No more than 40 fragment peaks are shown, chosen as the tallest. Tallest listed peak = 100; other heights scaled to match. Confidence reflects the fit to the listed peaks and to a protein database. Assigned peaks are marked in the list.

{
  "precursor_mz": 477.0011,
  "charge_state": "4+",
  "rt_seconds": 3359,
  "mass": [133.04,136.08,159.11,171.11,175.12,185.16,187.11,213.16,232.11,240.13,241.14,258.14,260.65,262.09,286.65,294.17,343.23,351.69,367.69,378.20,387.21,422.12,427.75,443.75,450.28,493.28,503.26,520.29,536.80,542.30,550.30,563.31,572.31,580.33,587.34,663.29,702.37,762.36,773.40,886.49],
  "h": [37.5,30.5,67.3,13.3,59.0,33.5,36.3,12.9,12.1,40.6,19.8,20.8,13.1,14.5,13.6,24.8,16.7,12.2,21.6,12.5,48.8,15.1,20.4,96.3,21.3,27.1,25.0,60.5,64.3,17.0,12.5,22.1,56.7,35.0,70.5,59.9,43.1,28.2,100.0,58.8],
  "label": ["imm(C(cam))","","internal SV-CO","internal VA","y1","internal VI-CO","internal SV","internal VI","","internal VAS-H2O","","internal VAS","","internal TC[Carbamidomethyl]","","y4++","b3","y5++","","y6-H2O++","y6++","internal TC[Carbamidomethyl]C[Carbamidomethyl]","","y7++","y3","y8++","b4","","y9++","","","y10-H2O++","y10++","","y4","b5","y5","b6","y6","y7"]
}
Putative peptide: KLTC[Carbamidomethyl]C[Carbamidomethyl]VASVIADHFKR (99%)
Mods: carbamidomethylation on C4 and carbamidomethylation on C5
Molecular formula: C82H137N25O23S2
Error: -0.4 ppm
Bond coverage: 12 of 15
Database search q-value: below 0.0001
Order not fixed by the main ion series: K1-T3, F14-K15

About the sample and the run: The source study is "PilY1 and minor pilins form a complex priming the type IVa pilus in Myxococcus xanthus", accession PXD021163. This one is from Myxococcus xanthus DK 1622. Sample details: strain: DK1622 derivative. Enzyme: trypsin. MS instrument: Q Exactive.